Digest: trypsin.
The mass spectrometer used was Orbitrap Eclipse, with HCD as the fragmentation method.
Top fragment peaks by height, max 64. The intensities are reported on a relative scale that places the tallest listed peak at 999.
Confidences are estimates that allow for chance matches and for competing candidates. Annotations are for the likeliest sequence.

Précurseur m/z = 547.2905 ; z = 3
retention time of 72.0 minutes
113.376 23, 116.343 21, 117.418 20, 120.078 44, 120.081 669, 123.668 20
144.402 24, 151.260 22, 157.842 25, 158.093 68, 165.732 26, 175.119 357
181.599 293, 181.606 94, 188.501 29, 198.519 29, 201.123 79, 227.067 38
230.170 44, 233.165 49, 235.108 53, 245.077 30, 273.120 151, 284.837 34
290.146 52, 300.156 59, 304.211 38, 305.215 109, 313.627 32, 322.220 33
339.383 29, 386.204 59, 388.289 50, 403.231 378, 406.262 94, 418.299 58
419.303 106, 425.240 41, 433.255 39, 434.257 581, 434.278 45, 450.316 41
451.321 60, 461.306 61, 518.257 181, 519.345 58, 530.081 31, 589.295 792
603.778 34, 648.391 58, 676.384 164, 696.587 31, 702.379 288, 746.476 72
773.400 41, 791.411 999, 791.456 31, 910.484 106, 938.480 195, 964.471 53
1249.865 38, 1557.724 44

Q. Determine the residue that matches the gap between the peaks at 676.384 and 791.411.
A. It works out to 115.027, which fits aspartate (D) (residue mass 115.027).

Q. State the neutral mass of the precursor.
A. Take the m/z, subtract 1.00728, multiply what remains by 3, and you get 1638.850 Da.

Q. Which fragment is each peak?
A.
175.12	y1
290.15	y2
403.23	y3
518.26	y4
589.30	y5
702.38	y6
964.47	y8
434.26	b1
676.38	b3
791.41	b4
938.48	b5
158.09	y1-NH3
273.12	y2-NH3
386.20	y3-NH3
773.40	b4-H2O
406.26	a1
519.35	a2
648.39	a3
910.48	a5
227.07	internal-ED-H2O
245.08	internal-ED
300.16	internal-IAD
120.08	immonium F
305.22	tag ion

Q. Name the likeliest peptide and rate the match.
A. [TMTpro]-ELEDFIADLDR
ID confidence: 0.99

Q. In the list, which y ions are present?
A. y1, y2, y3, y4, y5, y6 and y8.

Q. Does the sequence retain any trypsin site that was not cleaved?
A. No.

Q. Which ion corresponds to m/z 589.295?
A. The ion y5 gives the peak at m/z 589.295; it corresponds to the last 5 residues (ADLDR), charge 1+.

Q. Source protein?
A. Regulator of cell cycle RGCC (Rgcc, Q9DBX1), residues 122 to 132.